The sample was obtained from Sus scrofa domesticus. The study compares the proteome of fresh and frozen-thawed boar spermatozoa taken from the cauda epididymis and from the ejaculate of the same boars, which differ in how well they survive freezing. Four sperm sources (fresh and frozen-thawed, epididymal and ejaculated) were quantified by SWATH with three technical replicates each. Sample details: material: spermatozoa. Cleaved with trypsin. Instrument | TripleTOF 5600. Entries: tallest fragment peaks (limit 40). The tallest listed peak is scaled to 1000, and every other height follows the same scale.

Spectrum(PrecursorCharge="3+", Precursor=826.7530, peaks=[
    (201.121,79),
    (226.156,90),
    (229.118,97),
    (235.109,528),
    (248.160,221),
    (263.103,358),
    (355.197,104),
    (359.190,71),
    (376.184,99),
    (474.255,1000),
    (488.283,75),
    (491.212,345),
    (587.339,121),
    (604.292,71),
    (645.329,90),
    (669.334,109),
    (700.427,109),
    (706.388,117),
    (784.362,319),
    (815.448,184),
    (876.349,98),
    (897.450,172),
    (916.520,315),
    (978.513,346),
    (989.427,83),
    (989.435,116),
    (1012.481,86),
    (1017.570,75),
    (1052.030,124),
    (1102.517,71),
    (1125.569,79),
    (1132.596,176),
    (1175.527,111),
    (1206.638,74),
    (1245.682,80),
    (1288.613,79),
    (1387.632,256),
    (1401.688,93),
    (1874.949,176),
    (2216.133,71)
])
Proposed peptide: DFIDIPKEWQDIYDLIPETK
Conf.: almost certain, 99%
Chemical formula: C116H172N24O36
Monoisotopic mass: 2477.2366 Da
Precursor error: +0.2 ppm
Explained intensity: 71%
Bond coverage: 12 of 19
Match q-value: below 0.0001
Protein match: PDZ domain containing 9 (PDZD9, I3LN27)
Species: Sus scrofa
Fragment assignments: 226.16 is int. PK, 229.12 is y4-NH3^2, 235.11 is a2, 248.16 is y2, 263.10 is b2, 355.20 is int. PKE, 359.19 is y3-H2O, 376.18 is b3, 474.26 is y4, 491.21 is b4, 587.34 is y5, 604.29 is b5, 669.33 is int. PKEWQ, 700.43 is y6, 784.36 is int. PKEWQD, 815.45 is y7, 978.51 is y8, 1052.03 is y17^2, 1206.64 is y10, 1387.63 is b11, 1874.95 is y15, 2216.13 is y18